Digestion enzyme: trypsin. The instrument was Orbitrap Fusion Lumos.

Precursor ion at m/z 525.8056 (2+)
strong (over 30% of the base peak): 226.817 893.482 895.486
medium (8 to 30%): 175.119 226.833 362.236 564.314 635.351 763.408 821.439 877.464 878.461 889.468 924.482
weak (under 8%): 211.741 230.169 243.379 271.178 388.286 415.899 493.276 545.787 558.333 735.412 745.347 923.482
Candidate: [TMTpro]-GMAAQIR [0.99]
Mods: a TMTpro tag on the N-terminus
Precursor error: -0.9 ppm
Backbone bonds with an ion: 6 of 6
Order not fixed by the main ion series: none
Fragment ions: y1 at 175.119; y5 at 558.333; b1 at 362.236; b2 at 493.276; b3 at 564.314; b4 at 635.351; b5 at 763.408; y2-NH3 at 271.178; a5 at 735.412